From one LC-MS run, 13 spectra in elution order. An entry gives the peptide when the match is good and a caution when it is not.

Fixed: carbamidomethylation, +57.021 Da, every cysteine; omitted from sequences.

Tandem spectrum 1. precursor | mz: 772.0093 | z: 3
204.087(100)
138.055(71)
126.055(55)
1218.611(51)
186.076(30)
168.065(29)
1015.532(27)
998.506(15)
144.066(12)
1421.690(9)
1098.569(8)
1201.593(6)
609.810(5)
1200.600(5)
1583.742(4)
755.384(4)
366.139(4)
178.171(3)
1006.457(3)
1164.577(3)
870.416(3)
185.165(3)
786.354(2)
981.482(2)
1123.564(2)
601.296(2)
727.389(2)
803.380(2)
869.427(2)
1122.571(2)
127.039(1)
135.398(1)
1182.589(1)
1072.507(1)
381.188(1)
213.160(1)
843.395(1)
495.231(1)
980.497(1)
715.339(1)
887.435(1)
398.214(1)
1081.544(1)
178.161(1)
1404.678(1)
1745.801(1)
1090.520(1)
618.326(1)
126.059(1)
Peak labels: 204.09 [ox HexNAc], 138.06 [ox HexNAc fragment], 1218.61 [Y1], 186.08 [ox HexNAc-H2O], 168.07 [ox HexNAc-2H2O], 1015.53 [Y0], 144.07 [ox HexNAc fragment], 1421.69 [Y2], 609.81 [Y1++], 1583.74 [Y3], 755.38 [b6], 366.14 [ox HexHexNAc], 185.17 [a2], 786.35 [y6-NH3], 601.30 [b5-NH3], 727.39 [a6], 803.38 [y6], 869.43 [b7], 381.19 [y3-NH3], 213.16 [b2], 495.23 [y4-NH3], 398.21 [y3], 1745.80 [Y4], 618.33 [b5]
Best hit: VIYQNHN(HexNAc4Hex3)K, strong, 90%
Mods: an N-glycan of composition HexNAc4Hex3 on N7
Bond coverage: 4 of 7
Stretches of unproven order: V1-I2, Y3-N5

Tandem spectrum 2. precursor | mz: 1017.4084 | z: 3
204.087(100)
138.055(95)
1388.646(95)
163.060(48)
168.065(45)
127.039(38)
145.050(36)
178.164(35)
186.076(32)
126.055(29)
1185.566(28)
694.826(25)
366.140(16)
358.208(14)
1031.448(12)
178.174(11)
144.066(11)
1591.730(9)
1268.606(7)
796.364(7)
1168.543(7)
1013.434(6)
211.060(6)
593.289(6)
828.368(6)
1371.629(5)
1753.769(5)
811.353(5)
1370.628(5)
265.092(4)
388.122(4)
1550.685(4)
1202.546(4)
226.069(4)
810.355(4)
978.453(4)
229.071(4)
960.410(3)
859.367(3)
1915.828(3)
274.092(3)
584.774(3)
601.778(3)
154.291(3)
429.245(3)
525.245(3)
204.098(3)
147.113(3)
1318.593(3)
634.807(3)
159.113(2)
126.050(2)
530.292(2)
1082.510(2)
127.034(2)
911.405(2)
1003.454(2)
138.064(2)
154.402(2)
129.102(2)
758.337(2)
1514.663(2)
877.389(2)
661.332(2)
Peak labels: 204.09 [ox HexNAc], 138.06 [ox HexNAc fragment], 1388.65 [Y1], 168.07 [ox HexNAc-2H2O], 186.08 [ox HexNAc-H2O], 1185.57 [Y0], 694.83 [Y1++], 366.14 [ox HexHexNAc], 358.21 [y3], 144.07 [ox HexNAc fragment], 1591.73 [Y2], 796.36 [Y2++], 593.29 [Y0++], 828.37 [b8], 1753.77 [Y3], 810.36 [b8-H2O], 1915.83 [Y4], 429.25 [y4], 525.25 [b5], 147.11 [y1], 159.11 [a2], 530.29 [y5], 129.10 [y1-H2O], 877.39 [Y3++], 661.33 [y6]
Best hit: SVSHN(HexNAc2Hex9)MTAPNK, strong, 90%
Mods: an N-glycan of composition HexNAc2Hex9 on N5
Bond coverage: 5 of 10
Stretches of unproven order: S1-N5, P9-N10

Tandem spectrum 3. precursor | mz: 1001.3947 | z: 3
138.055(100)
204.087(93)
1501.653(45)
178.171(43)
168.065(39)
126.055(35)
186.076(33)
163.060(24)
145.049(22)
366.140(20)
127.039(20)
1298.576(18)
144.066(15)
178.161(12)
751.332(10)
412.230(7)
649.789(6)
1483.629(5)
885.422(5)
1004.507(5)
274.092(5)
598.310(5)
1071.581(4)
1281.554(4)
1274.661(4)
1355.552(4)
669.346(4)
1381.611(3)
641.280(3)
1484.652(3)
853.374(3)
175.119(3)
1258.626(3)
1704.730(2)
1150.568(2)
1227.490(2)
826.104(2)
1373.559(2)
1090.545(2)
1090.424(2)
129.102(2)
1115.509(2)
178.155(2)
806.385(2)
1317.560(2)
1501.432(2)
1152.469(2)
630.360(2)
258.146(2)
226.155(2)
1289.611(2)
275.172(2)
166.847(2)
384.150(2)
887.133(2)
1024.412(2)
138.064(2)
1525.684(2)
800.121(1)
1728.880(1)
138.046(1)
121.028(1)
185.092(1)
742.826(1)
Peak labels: 138.06 [ox HexNAc fragment], 204.09 [ox HexNAc], 1501.65 [Y1], 168.07 [ox HexNAc-2H2O], 186.08 [ox HexNAc-H2O], 366.14 [ox HexHexNAc], 1298.58 [Y0], 144.07 [ox HexNAc fragment], 751.33 [Y1++], 412.23 [y3], 649.79 [Y0++], 885.42 [y7], 598.31 [y4], 669.35 [y5], 1704.73 [Y2], 129.10 [y1-H2O], 1152.47 [b10], 258.15 [y2-NH3], 275.17 [y2], 1024.41 [b9], 185.09 [b2]
Best hit: SPNDSEAWHQK, glycosylated (about 1703 Da of glycan, composition uncertain), taking the precursor as the M+1 isotope peak, strong, 90%

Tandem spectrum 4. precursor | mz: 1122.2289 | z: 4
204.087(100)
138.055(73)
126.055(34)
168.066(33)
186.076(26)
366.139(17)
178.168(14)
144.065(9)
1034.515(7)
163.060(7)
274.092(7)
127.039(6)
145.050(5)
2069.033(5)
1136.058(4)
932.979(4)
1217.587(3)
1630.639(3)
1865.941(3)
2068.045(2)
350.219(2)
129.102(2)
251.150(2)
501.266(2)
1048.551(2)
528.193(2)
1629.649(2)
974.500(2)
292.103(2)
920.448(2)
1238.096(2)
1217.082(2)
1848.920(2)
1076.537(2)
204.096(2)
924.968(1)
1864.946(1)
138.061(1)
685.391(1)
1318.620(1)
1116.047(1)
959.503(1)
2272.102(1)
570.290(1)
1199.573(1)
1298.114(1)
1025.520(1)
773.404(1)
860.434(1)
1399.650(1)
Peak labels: 204.09 [ox HexNAc], 138.06 [ox HexNAc fragment], 168.07 [ox HexNAc-2H2O], 186.08 [ox HexNAc-H2O], 366.14 [ox HexHexNAc], 144.07 [ox HexNAc fragment], 1034.52 [Y2++], 932.98 [Y1++], 1865.94 [Y1 isotope], 350.22 [b3], 129.10 [y1-H2O], 251.15 [b2], 528.19 [ox Hex2HexNAc], 1864.95 [Y1], 959.50 [b10], 773.40 [b8], 860.43 [b9]
Best hit: IHVAGGTHSVNQTVNK with an N-glycan of about 2823 Da, composition not settled, taking the precursor as the M+1 isotope peak, strong, 90%

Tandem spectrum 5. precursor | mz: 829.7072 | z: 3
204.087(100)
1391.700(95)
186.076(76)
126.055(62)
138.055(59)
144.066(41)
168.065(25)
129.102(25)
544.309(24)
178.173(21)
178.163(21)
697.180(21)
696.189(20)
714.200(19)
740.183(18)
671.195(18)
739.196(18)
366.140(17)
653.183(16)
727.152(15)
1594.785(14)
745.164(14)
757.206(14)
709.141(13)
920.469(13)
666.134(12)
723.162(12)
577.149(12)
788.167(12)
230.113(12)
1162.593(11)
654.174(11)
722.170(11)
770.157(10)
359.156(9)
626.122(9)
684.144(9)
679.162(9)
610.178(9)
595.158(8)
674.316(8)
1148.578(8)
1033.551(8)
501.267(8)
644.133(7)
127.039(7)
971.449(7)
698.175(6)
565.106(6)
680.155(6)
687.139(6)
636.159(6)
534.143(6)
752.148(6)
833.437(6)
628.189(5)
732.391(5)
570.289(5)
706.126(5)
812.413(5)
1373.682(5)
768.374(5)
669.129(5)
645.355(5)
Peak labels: 204.09 [ox HexNAc], 1391.70 [Y0], 186.08 [ox HexNAc-H2O], 138.06 [ox HexNAc fragment], 144.07 [ox HexNAc fragment], 168.07 [ox HexNAc-2H2O], 129.10 [y1-H2O], 544.31 [y6], 366.14 [ox HexHexNAc], 1594.79 [Y1], 920.47 [y10], 230.11 [b2], 1162.59 [y12], 359.16 [b3], 1033.55 [y11], 833.44 [y9], 732.39 [y8], 645.36 [y7]
Best hit: TQELSTSTPAAGTK plus O-linked sugar of composition HexNAc3Hex3 (+1095.397 Da), site not determined, strong, 90%

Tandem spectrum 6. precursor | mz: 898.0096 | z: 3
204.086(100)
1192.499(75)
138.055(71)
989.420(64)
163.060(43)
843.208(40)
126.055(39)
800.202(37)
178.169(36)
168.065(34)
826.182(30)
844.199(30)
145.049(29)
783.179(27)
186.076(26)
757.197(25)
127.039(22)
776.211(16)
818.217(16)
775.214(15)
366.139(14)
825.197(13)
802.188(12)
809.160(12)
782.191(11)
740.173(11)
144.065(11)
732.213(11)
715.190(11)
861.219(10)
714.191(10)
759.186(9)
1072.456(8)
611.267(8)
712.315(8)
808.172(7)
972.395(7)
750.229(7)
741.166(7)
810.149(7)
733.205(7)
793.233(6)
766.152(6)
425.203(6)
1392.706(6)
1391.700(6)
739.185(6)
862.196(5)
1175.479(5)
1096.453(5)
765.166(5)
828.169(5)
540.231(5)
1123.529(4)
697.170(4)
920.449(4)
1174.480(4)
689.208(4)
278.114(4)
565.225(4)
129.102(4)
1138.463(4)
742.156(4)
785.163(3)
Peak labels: 204.09 [ox HexNAc], 1192.50 [Y1], 138.06 [ox HexNAc fragment], 989.42 [Y0], 168.07 [ox HexNAc-2H2O], 186.08 [ox HexNAc-H2O], 366.14 [ox HexHexNAc], 144.07 [ox HexNAc fragment], 611.27 [y5], 712.32 [y6], 425.20 [y3], 540.23 [y4], 278.11 [b2], 565.23 [b5], 129.10 [y1-H2O]
Best hit: N(HexNAc2Hex8)YTADYDK, strong, 90%
Mods: an N-glycan of composition HexNAc2Hex8 on N1
Bond coverage: 4 of 7
Stretches of unproven order: N1-Y2, Y6-K8

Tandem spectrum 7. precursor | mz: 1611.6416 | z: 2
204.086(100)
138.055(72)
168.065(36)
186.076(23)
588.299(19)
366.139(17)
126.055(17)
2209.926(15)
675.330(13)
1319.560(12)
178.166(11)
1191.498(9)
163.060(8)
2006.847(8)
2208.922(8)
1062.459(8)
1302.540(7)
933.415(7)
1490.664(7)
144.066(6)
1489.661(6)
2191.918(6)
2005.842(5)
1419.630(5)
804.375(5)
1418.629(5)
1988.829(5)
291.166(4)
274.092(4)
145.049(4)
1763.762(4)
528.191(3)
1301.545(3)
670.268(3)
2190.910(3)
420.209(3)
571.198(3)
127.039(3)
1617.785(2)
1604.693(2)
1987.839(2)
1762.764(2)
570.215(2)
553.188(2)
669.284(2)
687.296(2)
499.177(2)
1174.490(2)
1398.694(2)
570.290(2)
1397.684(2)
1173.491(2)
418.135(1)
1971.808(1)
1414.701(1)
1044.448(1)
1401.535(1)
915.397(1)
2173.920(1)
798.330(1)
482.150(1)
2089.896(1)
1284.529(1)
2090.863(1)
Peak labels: 204.09 [ox HexNAc], 138.06 [ox HexNAc fragment], 168.07 [ox HexNAc-2H2O], 186.08 [ox HexNAc-H2O], 588.30 [y6], 366.14 [ox HexHexNAc], 2209.93 [Y1 isotope], 675.33 [y7], 1319.56 [y12], 1191.50 [y11], 2006.85 [Y0 isotope], 2208.92 [Y1], 1062.46 [y10], 1302.54 [y12-NH3], 933.42 [y9], 1490.66 [y14 isotope], 144.07 [ox HexNAc fragment], 1489.66 [y14], 2005.84 [Y0], 1419.63 [y13 isotope], 804.38 [y8], 1418.63 [y13], 291.17 [y3], 1763.76 [y17 isotope], 528.19 [ox Hex2HexNAc], 1301.55 [y12-H2O], 670.27 [b7-NH3], 420.21 [y4], 571.20 [b6-NH3], 1604.69 [y15], 1762.76 [y17], 570.22 [b6-H2O], 669.28 [b7-H2O], 687.30 [b7], 499.18 [b5-H2O], 1174.49 [y11-H2O isotope], 570.29 [y6-H2O], 1173.49 [y11-H2O], 1044.45 [y10-H2O], 1401.54 [b13-NH3], 915.40 [y9-H2O], 798.33 [b8-NH3]
Best hit: ENGTDAVQEEEESPAEGSK with an N-glycan of about 1216 Da, composition not settled, strong, 90%

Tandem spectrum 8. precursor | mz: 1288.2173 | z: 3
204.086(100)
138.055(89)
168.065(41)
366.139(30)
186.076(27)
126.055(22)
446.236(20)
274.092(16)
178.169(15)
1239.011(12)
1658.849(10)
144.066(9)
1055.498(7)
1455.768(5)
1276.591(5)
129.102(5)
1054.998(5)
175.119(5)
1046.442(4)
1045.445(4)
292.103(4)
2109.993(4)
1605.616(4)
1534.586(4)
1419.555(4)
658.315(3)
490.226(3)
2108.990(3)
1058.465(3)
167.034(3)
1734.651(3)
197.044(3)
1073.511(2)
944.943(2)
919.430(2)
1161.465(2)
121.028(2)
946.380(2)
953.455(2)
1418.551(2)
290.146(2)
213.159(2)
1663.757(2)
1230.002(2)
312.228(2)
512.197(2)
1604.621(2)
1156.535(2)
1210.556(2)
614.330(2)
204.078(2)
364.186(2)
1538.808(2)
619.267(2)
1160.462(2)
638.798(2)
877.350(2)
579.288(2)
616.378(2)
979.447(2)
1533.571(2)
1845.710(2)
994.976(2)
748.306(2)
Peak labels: 204.09 [ox HexNAc], 138.06 [ox HexNAc fragment], 168.07 [ox HexNAc-2H2O], 366.14 [ox HexHexNAc], 186.08 [ox HexNAc-H2O], 446.24 [y4], 144.07 [ox HexNAc fragment], 1055.50 [Y1++ isotope], 1055.00 [Y1++], 175.12 [y1], 2109.99 [Y1 isotope], 658.32 [y6], 490.23 [y9++], 2108.99 [Y1], 953.46 [Y0++], 512.20 [ox HexHexNAcFuc], 1156.54 [Y2++], 614.33 [b5], 364.19 [b3], 979.45 [y9]
Best hit: TVYLHANQTGYPDPSSR, glycosylated (about 1956 Da of glycan, composition uncertain), taking the precursor as the M+1 isotope peak, strong, 90%

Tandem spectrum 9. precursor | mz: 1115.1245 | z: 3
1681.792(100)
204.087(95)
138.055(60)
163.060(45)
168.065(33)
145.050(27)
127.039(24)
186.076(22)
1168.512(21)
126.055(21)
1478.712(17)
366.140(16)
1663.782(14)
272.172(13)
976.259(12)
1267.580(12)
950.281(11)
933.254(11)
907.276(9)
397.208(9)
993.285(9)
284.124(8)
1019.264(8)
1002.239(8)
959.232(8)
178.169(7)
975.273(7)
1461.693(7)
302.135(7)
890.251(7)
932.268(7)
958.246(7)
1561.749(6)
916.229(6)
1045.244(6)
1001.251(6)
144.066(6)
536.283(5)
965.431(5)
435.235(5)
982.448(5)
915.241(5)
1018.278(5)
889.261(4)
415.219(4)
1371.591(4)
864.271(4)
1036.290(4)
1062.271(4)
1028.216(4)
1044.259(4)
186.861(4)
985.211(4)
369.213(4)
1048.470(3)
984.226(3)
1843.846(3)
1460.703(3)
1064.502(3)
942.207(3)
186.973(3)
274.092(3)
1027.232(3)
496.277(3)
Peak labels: 1681.79 [Y1], 204.09 [ox HexNAc], 138.06 [ox HexNAc fragment], 168.07 [ox HexNAc-2H2O], 186.08 [ox HexNAc-H2O], 1478.71 [Y0], 366.14 [ox HexHexNAc], 272.17 [y2], 397.21 [b4-H2O], 284.12 [b3-H2O], 302.14 [b3], 144.07 [ox HexNAc fragment], 536.28 [y4], 965.43 [y8], 435.24 [y3], 415.22 [b4], 1064.50 [y9], 496.28 [b5-H2O]
Best hit: EATIVGEN(HexNAc2Hex9)ETYPR, strong, 90%
Mods: an N-glycan of composition HexNAc2Hex9 on N8
Bond coverage: 6 of 12
Stretches of unproven order: E1-T3, G6-E9, P12-R13

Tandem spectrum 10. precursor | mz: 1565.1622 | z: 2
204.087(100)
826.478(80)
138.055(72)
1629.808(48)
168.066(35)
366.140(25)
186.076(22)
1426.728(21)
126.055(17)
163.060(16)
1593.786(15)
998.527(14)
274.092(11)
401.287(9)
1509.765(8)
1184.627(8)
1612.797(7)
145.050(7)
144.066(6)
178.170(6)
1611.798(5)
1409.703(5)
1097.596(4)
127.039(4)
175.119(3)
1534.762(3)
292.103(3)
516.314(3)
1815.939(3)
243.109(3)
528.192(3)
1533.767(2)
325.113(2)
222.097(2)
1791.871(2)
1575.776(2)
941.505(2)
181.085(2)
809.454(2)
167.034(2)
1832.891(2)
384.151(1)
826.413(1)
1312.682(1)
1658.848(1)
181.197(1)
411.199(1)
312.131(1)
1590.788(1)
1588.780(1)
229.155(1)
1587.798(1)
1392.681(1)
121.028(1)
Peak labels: 204.09 [ox HexNAc], 826.48 [y7], 138.06 [ox HexNAc fragment], 1629.81 [Y1], 168.07 [ox HexNAc-2H2O], 366.14 [ox HexHexNAc], 186.08 [ox HexNAc-H2O], 1426.73 [Y0], 998.53 [y9], 401.29 [y3], 1184.63 [y11], 144.07 [ox HexNAc fragment], 1097.60 [y10], 175.12 [y1], 516.31 [y4], 243.11 [b2], 528.19 [ox Hex2HexNAc], 941.51 [y8], 809.45 [y7-NH3], 1832.89 [Y2], 384.15 [internal GDPN], 1312.68 [y12], 411.20 [b4-H2O], 312.13 [b3-H2O]
Best hit: NQSVGDPNVDLIR plus an N-glycan near 1703 Da; its composition is open, strong, 90%

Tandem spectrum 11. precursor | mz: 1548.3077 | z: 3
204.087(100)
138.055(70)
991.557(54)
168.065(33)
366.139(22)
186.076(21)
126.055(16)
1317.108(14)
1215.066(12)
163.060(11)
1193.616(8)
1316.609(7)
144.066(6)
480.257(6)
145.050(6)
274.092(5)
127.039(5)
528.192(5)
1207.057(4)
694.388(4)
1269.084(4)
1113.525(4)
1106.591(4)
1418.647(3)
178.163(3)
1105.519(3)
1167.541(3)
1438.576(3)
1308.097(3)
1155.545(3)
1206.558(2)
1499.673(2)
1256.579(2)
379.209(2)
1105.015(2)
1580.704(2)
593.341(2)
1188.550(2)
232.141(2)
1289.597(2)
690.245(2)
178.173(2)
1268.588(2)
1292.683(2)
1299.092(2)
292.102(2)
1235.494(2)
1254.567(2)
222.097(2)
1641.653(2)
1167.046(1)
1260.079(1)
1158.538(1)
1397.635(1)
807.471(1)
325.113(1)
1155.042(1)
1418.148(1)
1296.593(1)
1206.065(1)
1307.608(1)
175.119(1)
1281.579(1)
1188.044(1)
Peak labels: none
Best hit: no reliable match

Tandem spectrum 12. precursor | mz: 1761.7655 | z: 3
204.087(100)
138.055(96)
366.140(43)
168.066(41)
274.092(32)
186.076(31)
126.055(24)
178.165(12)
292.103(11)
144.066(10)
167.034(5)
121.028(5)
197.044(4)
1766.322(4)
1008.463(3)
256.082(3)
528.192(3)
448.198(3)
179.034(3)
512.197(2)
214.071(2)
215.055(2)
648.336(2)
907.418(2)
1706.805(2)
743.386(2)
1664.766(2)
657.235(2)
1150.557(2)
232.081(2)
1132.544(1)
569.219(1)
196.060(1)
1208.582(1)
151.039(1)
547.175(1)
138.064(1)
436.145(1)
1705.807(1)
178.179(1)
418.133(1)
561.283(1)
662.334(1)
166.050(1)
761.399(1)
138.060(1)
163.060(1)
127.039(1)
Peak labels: none
Best hit: none found

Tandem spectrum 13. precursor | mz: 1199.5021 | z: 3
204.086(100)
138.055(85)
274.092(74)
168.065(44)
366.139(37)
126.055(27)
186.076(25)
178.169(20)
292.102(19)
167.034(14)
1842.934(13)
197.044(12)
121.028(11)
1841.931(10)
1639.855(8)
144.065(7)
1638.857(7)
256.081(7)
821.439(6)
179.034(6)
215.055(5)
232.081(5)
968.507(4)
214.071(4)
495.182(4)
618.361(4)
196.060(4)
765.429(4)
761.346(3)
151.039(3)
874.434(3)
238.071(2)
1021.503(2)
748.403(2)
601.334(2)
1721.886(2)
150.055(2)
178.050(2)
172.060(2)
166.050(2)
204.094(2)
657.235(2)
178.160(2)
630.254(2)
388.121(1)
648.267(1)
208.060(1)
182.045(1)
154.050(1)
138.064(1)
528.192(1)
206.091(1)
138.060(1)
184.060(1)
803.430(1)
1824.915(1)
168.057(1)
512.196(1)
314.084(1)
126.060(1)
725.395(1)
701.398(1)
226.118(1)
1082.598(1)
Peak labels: none
Best hit: unidentified

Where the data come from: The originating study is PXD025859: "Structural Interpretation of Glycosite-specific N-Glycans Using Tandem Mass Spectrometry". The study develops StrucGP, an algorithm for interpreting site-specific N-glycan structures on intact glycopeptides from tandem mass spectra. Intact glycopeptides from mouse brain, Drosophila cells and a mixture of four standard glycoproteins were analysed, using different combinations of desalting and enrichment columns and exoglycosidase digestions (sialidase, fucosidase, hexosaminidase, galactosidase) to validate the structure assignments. Experimental condition: organism: Mus musculus; material: brain; treatment: untreated; extract: C18 desalting, MAX then HILIC glycopeptide enrichment. Digestion protease: trypsin. Instrument and fragmentation method: Orbitrap Fusion Lumos, HCD.